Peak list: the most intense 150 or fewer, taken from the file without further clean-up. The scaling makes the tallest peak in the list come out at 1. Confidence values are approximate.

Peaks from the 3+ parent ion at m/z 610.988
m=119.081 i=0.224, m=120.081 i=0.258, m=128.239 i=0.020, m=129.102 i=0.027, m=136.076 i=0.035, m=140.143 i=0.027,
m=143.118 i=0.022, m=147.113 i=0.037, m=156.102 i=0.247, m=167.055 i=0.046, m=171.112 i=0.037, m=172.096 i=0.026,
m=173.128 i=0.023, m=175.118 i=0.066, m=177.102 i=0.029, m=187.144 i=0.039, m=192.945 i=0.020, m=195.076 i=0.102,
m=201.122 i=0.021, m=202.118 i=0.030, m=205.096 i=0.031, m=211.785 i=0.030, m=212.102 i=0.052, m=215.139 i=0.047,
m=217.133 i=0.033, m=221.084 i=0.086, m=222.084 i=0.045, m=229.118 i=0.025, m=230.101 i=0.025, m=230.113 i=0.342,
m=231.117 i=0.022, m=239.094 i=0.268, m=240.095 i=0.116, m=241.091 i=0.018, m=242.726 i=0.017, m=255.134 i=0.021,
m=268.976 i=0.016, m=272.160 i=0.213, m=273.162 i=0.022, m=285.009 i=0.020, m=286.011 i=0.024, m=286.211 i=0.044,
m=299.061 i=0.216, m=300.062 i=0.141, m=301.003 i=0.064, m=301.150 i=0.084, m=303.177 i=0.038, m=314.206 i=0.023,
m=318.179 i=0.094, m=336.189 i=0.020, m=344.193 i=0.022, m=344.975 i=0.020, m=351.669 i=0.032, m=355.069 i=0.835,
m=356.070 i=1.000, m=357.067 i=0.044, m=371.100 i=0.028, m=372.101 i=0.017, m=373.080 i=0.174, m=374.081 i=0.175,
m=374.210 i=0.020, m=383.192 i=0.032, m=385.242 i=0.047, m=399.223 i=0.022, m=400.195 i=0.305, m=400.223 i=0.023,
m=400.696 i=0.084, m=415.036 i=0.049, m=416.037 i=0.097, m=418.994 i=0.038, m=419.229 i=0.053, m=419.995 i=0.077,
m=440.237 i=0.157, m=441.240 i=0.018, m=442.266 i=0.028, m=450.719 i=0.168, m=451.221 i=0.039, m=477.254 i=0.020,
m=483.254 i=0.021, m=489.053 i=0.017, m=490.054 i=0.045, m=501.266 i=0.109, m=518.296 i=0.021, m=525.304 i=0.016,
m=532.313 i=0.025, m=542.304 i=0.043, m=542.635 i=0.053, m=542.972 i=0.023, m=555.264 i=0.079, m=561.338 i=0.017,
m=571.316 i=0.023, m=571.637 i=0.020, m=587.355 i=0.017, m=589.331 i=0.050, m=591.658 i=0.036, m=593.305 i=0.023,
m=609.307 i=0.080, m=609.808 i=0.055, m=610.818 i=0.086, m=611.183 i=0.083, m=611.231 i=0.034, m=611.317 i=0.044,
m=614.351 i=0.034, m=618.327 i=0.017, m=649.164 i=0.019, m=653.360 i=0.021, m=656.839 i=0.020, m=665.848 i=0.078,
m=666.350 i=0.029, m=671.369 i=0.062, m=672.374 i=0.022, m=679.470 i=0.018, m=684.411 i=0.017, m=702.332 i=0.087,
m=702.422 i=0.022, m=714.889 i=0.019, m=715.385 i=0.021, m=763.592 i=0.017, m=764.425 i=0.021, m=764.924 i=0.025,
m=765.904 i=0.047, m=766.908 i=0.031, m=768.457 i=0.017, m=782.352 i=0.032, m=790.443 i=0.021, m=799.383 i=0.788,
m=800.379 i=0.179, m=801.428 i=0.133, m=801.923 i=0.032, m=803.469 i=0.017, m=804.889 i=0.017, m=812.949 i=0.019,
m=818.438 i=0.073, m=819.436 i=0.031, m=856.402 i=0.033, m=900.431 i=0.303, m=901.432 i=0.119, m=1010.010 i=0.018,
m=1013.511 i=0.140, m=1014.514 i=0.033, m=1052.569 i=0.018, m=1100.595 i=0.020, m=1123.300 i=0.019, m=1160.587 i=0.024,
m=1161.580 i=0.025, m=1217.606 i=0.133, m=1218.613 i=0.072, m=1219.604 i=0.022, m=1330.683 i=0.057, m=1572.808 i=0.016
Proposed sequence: TQAK(+72.02)IGFITPFDHQR
Confidence in the match: high
Chemical formula: C83H127N23O24
Calculated monoisotopic mass: 1829.9424 Da
Explained intensity: 48%
Cleavages seen: 13 of 14
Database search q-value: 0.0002
Precursor neutral mass: 1829.942 Da
Residues the ladder does not order: T1-Q2
Labelled peaks: 120.081: immonium F, 143.118: internal IG-CO, 171.112: internal IG, 175.118: y(1)+, 177.102: internal GF-CO, 187.144: internal IT-CO, 202.118: a(2)+, 205.096: internal GF, 212.102: b(2)-H2O+, 215.139: internal IT, 230.113: b(2)+, 231.117: b(2)+ M+1, 272.160: internal AK(+72.02), 273.162: internal AK(+72.02) M+1, 286.211: internal K(+72.02)I-CO, 301.150: b(3)+, 303.177: y(2)+, 314.206: internal K(+72.02)I, 318.179: internal IGF, 336.189: b(6)++, 351.669: y(5)++, 385.242: internal AK(+72.02)I, 400.195: y(6)++, 400.696: y(6)++ M+1, 419.229: internal GFIT, 440.237: y(3)+, 441.240: y(3)+ M+1, 442.266: internal AK(+72.02)IG, 450.719: y(7)++, 451.221: y(7)++ M+1, 483.254: b(4)-H2O+, 501.266: b(4)+, 518.296: internal K(+72.02)IGF, 555.264: y(4)+, 609.307: y(10)++, 609.808: y(10)++ M+1, 614.351: b(5)+, 653.360: b(6)-H2O+, 656.839: y(11)-H2O++, 665.848: y(11)++, 666.350: y(11)++ M+1, 671.369: b(6)+, 672.374: b(6)+ M+1, 702.332: y(5)+, 765.904: y(12)++, 782.352: y(6)-NH3+, 790.443: a(7)+, 799.383: y(6)+, 800.379: y(6)+ M+1, 801.428: y(13)++, 801.923: y(13)++ M+1, 818.438: b(7)+, 819.436: b(7)+ M+1, 900.431: y(7)+, 901.432: y(7)+ M+1, 1013.511: y(8)+, 1014.514: y(8)+ M+1, 1160.587: y(9)+, 1217.606: y(10)+, 1218.613: y(10)+ M+1, 1330.683: y(11)+

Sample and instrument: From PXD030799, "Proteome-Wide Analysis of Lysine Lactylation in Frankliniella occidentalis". Taxon: Frankliniella sp. BIOUG14947-G11. The sample: material: whole insect; extract: anti-lactyllysine immunoaffinity enrichment. Protein cleavage by trypsin. Fragmentation was carried out by HCD, with Q Exactive HF as the instrument.